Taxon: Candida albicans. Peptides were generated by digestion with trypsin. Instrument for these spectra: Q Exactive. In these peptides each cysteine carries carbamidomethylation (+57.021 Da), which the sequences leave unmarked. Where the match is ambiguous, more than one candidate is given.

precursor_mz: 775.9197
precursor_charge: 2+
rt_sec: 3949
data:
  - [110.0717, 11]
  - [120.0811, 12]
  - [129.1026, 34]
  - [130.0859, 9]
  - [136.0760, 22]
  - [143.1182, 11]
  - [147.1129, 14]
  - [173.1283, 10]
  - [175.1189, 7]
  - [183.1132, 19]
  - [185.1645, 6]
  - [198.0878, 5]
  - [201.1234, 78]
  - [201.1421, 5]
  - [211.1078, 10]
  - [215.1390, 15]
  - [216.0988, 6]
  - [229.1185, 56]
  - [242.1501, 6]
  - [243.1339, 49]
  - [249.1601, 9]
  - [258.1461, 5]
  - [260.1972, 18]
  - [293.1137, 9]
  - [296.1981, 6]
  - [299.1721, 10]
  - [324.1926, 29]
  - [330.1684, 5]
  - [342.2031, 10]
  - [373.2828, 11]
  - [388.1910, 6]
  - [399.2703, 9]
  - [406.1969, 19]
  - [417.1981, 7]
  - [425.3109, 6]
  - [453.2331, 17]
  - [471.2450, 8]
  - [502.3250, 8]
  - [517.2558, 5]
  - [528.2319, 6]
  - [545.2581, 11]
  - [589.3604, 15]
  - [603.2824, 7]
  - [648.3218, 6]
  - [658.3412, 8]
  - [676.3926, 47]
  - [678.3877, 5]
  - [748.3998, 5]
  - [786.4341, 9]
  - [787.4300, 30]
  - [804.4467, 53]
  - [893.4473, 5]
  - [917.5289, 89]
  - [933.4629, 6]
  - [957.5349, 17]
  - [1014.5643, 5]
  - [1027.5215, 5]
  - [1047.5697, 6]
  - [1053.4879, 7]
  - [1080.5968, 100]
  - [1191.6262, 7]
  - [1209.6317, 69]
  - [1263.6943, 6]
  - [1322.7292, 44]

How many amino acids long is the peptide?
It has 13 residues.

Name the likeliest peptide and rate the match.
EVLEYLQSSEILK
Confidence in the match: very high

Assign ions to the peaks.
1080.5968 -> y9, 917.5289 -> y8, 201.1234 -> a2, 1209.6317 -> y10, 229.1185 -> b2, 804.4467 -> y7, 243.1339 -> int LE, 676.3926 -> y6, 1322.7292 -> y11, 129.1026 -> y1-18, 324.1926 -> b3-18, 136.0760 -> imm(Y), 406.1969 -> int LEY, 260.1972 -> y2, 453.2331 -> b4-18, 589.3604 -> y5, 215.1390 -> int LE-28, 147.1129 -> y1, 373.2828 -> y3, 342.2031 -> b3, 211.1078 -> b2-18, 786.4341 -> y7-18, 293.1137 -> int EY, 130.0859 -> y1-17, 502.3250 -> y4, 471.2450 -> b4, 1191.6262 -> y10-18, 417.1981 -> int SSEI, 242.1501 -> int LQ, 216.0988 -> int QS, 330.1684 -> int SEI, 198.0878 -> int QS-18

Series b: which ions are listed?
b2, b3 and b4.

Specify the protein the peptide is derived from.
Histidine--tRNA ligase, mitochondrial (HTS1, Q5AJX0), residues 245 to 257.

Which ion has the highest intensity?
m/z 1080.5968 represents y9, namely the last 9 residues (YLQSSEILK), charge 1+.

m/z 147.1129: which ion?
The ion y1 accounts for m/z 147.1129: the last residue (K), charge 1+.